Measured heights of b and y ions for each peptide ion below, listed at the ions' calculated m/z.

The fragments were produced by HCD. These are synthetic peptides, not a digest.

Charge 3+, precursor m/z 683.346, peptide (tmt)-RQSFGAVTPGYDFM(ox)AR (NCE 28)
538.8062 : 100.00 b8++
486.7158 : 56.01 y8++
488.2823 : 52.98 b7++
438.7481 : 24.00 b6++
972.4244 : 21.00 y8+
754.8884 : 17.00 b12++
537.2397 : 14.00 y9++
540.2599 : 14.00 y4+
175.1190 : 9.00 y1+
1076.6050 : 7.00 b8+
615.8433 : 6.00 b10++
875.3716 : 6.00 y7+
403.2296 : 5.00 b5++
655.2868 : 5.00 y5+
975.5573 : 5.00 b7+
876.4889 : 4.00 b6+
1073.4720 : 4.00 y9+
697.3749 : 3.00 b11++
246.1561 : 2.00 y2+
257.6686 : 2.00 b2++
301.1846 : 2.00 b3++
374.7188 : 2.00 b4++
587.3325 : 2.00 b9++
818.3502 : 2.00 y6+
828.4226 : 2.00 b13++
901.9403 : 1.00 b14++

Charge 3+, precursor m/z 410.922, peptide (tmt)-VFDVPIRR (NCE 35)
591.3340 : 100.00 b3+
320.7163 : 91.99 y5++
271.1821 : 68.99 y4++
175.1190 : 33.01 y1+
329.2386 : 22.00 b1+
476.3070 : 18.01 b2+
541.3569 : 17.00 y4+
690.4024 : 6.00 b4+
444.3041 : 5.00 y3+
451.7640 : 5.00 y7++
331.2201 : 2.00 y2+
640.4253 : 2.00 y5+
902.5207 : 2.00 y7+
528.8238 : 1.00 b7++
755.4523 : 1.00 y6+

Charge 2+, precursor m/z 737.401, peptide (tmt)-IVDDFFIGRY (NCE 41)
672.3766 : 100.00 b4+
802.4246 : 58.01 y6+
819.4450 : 54.00 b5+
343.2543 : 36.01 b1+
557.3496 : 31.01 b3+
917.4516 : 27.00 y7+
966.5134 : 25.00 b6+
442.3227 : 13.00 b2+
1131.5470 : 11.00 y9+
395.2037 : 9.00 y3+
508.2878 : 7.00 y4+
655.3562 : 6.00 y5+
1032.4785 : 6.00 y8+
1136.6189 : 6.00 b8+
338.1823 : 5.00 y2+
182.0812 : 4.00 y1+
1079.5974 : 3.00 b7+
646.8636 : 2.00 b9++

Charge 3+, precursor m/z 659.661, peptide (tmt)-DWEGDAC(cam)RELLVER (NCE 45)
175.1190 : 100.00 y1+
832.3675 : 60.01 b5+
345.1971 : 56.98 b1+
531.2765 : 25.00 b2+
717.3405 : 24.00 b4+
660.3190 : 23.00 b3+
629.3981 : 22.00 y5+
516.3140 : 20.00 y4+
758.4407 : 18.99 y6+
573.3084 : 16.00 y9++
304.1616 : 13.00 y2+
403.2299 : 13.00 y3+
674.7931 : 13.00 b9++
903.4046 : 12.00 b6+
610.2718 : 9.00 b8++
731.3351 : 8.00 b10++
816.8936 : 5.00 y13++
659.3326 : 4.00 y11++
1063.4352 : 4.00 b7+
787.8772 : 3.00 b11++
457.7745 : 2.00 y7++
537.7899 : 2.00 y8++
1145.6095 : 1.00 y9+

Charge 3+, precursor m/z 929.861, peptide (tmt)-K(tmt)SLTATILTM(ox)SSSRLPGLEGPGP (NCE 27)
1033.1082 : 100.00 b15++
723.3672 : 71.00 y8+
270.1448 : 56.98 y3+
1231.2086 : 56.01 b19++
327.1663 : 48.00 y4+
1259.7194 : 41.99 b20++
643.9260 : 37.01 b8++
1166.6874 : 37.01 b18++
587.3840 : 32.01 b7++
694.4499 : 23.00 b9++
976.5662 : 23.00 b14++
456.2089 : 16.00 y5+
173.0921 : 12.00 y2+
530.8420 : 11.00 b6++
836.4512 : 11.00 y9+
116.0706 : 10.00 y1+
811.4836 : 10.00 b11++
1253.6484 : 7.00 y13+
767.9676 : 6.00 b10++
1079.5844 : 6.00 y11+
1501.7316 : 5.00 y15+
898.5156 : 4.00 b13++
1110.1453 : 4.00 b17++
1173.7607 : 4.00 b7+
1336.7565 : 4.00 b22++
1400.6838 : 4.00 y14+
569.2930 : 3.00 y6+

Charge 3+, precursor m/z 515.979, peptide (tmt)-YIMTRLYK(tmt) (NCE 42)
376.2757 : 100.00 y1+
539.3391 : 98.00 y2+
506.3176 : 89.01 b2+
393.2336 : 77.00 b1+
637.3581 : 50.00 b3+
652.4232 : 45.00 y3+
447.7571 : 34.01 b5++
577.3519 : 21.00 y7++
738.4058 : 13.00 b4+
520.8098 : 10.00 y6++
404.7657 : 8.00 y4++
455.2896 : 6.00 y5++
504.2991 : 5.00 b6++
585.8307 : 4.00 b7++
270.1732 : 3.00 y2++
909.5719 : 2.00 y5+
1040.6124 : 2.00 y6+
1153.6964 : 2.00 y7+

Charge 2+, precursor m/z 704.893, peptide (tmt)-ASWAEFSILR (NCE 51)
175.1190 : 100.00 y1+
388.2393 : 77.00 b2+
301.2073 : 62.99 b1+
574.3187 : 56.01 b3+
645.3558 : 56.01 b4+
774.3984 : 49.00 b5+
288.2030 : 13.00 y2+
635.3875 : 8.00 y5+
488.3191 : 7.00 y4+
401.2871 : 5.00 y3+
921.4668 : 5.00 b6+
835.4672 : 2.00 y7+
764.4301 : 1.00 y6+
1008.4988 : 1.00 b7+

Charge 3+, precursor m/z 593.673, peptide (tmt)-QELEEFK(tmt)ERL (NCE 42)
487.2714 : 100.00 b2+
358.2288 : 54.98 b1+
600.3555 : 42.99 b3+
729.3980 : 39.99 b4+
288.2030 : 35.01 y2+
120.0811 : 34.01 Imm-F
746.4084 : 25.00 b8++
858.4406 : 25.00 b5+
461.2896 : 21.00 y5++
590.3322 : 18.99 y7++
525.8109 : 17.00 y6++
681.8871 : 16.00 b7++
711.3955 : 10.00 y9++
646.8742 : 9.00 y8++
1005.5090 : 8.00 b6+
1179.6571 : 8.00 y7+
417.2456 : 7.00 y3+
132.1019 : 5.00 y1+
1050.6145 : 5.00 y6+
1292.7412 : 5.00 y8+
774.5035 : 4.00 y4+
921.5719 : 4.00 y5+
1421.7838 : 3.00 y9+
387.7554 : 2.00 y4++

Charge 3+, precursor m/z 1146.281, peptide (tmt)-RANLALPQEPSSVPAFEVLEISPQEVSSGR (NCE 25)
796.9515 : 100.00 b13++
946.4589 : 95.65 y9+
1189.6495 : 95.65 b20++
1246.1915 : 82.62 b21++
1068.5862 : 65.23 b18++
859.4268 : 60.89 y8+
1125.1282 : 52.20 b19++
1289.7075 : 52.20 b22++
868.5566 : 43.48 b6+
1019.0519 : 43.48 b17++
1188.5854 : 43.48 y11+
1059.5430 : 39.14 y10+
1285.1427 : 34.79 y24++
611.8589 : 30.44 b9++
1301.6696 : 30.44 y12+
922.9731 : 21.74 y17++
954.5306 : 21.74 b16++
1592.8958 : 21.74 b13+
747.4173 : 17.40 b12++
1222.7106 : 17.40 b9+
1844.9388 : 17.40 y17+
1108.0657 : 13.05 y21++
406.2045 : 8.70 y4+
880.9965 : 8.70 b15++
1400.7380 : 8.70 y13+
505.2729 : 4.35 y5+
1529.7805 : 4.35 y14+

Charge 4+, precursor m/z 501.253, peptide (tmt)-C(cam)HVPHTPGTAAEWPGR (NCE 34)
329.1932 : 100.00 y3+
515.2725 : 50.00 y4+
644.3151 : 50.00 y5+
626.3282 : 38.99 b3+
744.3668 : 28.00 b12++
679.8455 : 25.00 b11++
481.2474 : 24.00 b6++
527.2598 : 18.01 b2+
165.1002 : 17.00 y3++
175.1190 : 16.00 y1+
608.8083 : 15.00 b9++
715.3522 : 12.00 y6+
232.1404 : 10.00 y2+
430.7236 : 10.00 b5++
558.2845 : 8.00 b8++
961.4875 : 8.00 b6+
860.4399 : 5.00 b5+
258.1399 : 4.00 y4++
313.6677 : 4.00 b3++
264.1335 : 3.00 b2++
390.2009 : 2.00 b1+
406.2080 : 2.00 b9+++
786.3893 : 2.00 y7+
372.5255 : 1.00 b8+++
429.8870 : 1.00 b10+++
723.3809 : 1.00 b4+

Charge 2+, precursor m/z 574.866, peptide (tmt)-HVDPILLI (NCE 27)
452.7763 : 100.00 b6++
396.2343 : 85.01 b5++
904.5453 : 49.00 b6+
791.4613 : 39.99 b5+
245.1860 : 27.00 y2+
339.6923 : 20.00 b4++
581.3245 : 18.01 b3+
509.3184 : 12.00 b7++
678.3773 : 6.00 b4+
1017.6295 : 4.00 b7+
358.2700 : 3.00 y3+
132.1019 : 2.00 y1+
466.2975 : 2.00 b2+
367.2291 : 1.00 b1+
568.4069 : 1.00 y5+